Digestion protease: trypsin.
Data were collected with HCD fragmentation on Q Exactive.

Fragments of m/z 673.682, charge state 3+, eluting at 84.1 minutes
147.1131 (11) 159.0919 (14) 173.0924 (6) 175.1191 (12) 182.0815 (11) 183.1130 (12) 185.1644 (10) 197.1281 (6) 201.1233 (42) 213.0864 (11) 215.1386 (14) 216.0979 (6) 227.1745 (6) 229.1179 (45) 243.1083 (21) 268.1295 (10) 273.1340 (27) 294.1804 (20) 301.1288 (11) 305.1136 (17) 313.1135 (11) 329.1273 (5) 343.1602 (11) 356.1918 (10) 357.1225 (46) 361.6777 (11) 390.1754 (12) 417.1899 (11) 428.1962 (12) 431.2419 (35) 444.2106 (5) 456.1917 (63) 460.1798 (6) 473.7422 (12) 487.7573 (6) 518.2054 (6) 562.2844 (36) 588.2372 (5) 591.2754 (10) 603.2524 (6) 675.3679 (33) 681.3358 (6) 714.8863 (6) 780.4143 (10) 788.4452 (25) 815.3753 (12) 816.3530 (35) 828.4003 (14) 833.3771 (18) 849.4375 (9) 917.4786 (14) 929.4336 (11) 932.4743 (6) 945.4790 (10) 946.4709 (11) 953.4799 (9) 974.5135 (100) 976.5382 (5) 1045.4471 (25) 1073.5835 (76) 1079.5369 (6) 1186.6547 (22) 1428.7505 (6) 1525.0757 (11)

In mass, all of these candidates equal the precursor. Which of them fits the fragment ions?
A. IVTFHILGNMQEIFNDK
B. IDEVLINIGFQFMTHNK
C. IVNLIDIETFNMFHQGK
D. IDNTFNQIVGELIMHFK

Answer: D
The counts of b and y ions that match are 2 for A, 3 for B, 2 for C and 20 for D.

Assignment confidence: confident
Identified fragments:
974.5135	y8
1073.5835	y9
229.1179	b2
201.1233	a2
562.2844	y4
816.3530	b7-NH3
431.2419	y3
675.3679	y5
273.1340	y4-NH3++
788.4452	y6
1186.6547	y10
243.1083	internal NQ
294.1804	y2
833.3771	b7
917.4786	y7
815.3753	b7-H2O
390.1754	internal FNQ
343.1602	b3
946.4709	b8
929.4336	b8-NH3
147.1131	y1
591.2754	b5
356.1918	internal NQI
953.4799	y16++
1428.7505	y12
227.1745	internal LI
216.0979	internal NT
714.8863	y12++
487.7573	y8++
444.2106	b4